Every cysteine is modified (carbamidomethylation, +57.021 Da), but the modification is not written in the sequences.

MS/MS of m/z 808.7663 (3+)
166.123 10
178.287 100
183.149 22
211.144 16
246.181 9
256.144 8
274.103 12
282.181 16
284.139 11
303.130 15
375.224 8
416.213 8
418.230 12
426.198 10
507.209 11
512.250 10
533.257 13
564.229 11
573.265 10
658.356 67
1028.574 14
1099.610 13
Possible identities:
1. SGELPVDNFGVPLAGSLIPWIDK (possible, 60%)
Identified fragments: 375.224 (y3), 658.356 (y5), 1028.574 (y9), 1099.610 (y10), 274.103 (b3), 282.181 (int(PLA)), 426.198 (int(PVDN)), 512.250 (int(PWID)), 573.265 (int(PVDNF))

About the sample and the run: Derived from Escherichia coli. Conditions of this sample: run type: fraction series; strain: K12; material: affinity pull-down eluate from cell lysate; genotype: SPA-tagged nusG; treatment: anti-FLAG pull-down, bait NusG; extract: sulfo-SDA crosslinked tryptic peptides, peptide size exclusion fraction; fraction: SEC fraction 07. Proteins were proteolysed with trypsin. Spectrometer: Orbitrap Fusion Lumos.